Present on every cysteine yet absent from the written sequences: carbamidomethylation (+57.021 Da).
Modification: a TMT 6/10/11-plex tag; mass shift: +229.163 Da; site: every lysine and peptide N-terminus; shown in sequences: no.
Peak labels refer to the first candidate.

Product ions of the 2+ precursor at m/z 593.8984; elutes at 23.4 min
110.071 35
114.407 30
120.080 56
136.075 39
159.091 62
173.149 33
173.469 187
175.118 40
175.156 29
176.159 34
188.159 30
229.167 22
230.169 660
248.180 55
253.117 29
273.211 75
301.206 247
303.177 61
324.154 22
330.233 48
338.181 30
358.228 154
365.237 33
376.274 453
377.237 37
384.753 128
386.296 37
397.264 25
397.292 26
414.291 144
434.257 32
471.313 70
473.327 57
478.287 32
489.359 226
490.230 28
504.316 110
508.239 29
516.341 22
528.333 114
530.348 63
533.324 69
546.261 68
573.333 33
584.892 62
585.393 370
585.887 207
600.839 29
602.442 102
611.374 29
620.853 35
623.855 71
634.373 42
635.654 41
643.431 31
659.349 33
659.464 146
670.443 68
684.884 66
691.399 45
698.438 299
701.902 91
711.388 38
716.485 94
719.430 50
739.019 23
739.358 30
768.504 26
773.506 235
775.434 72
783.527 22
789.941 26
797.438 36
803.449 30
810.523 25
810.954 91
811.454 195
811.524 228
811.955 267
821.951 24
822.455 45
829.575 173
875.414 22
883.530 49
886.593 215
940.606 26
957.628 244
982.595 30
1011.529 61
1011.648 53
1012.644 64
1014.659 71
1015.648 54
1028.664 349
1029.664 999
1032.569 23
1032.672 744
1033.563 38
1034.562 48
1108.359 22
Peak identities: 376.274 -> y1 | 489.359 -> y2 | 602.442 -> y3 | 659.464 -> y4 | 330.233 -> y4(2+) | 773.506 -> y5 | 886.593 -> y6 | 301.206 -> b1 | 414.291 -> b2 | 528.333 -> b3 | 698.438 -> b5 | 811.524 -> b6 | 273.211 -> a1 | 386.296 -> a2 | 670.443 -> a5 | 783.527 -> a6 | 584.892 -> precursor-H2O(2+) | 230.169 -> whole tag
Peptide: ALNGLIK - 0.99
Modifications: only the fixed ones | Matched intensity: 32% | Bonds covered: 6 of 6 | Species: Chaetomium thermophilum | Measured neutral mass: 1185.782 Da

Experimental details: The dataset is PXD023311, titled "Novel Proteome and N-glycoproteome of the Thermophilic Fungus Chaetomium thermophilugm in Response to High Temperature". Sample from Thermochaetoides thermophila. The study asks how the thermophilic fungus Chaetomium thermophilum adapts to high temperature. Mycelia grown for 3 days at the minimum, optimum and maximum growth temperatures (30, 50 and 55 °C) were compared by TMT-labelled quantitative proteomics and HILIC-enriched N-glycoproteomics. Sample details: strain: CGMCC 3.17990; material: mycelium; medium: CCM medium; time: 3 days growth; temperature: 30, 50 and 55 °C mixed in one TMT set; fraction: 8. The digesting enzyme was trypsin. Recorded with HCD fragmentation (instrument: Q Exactive Plus).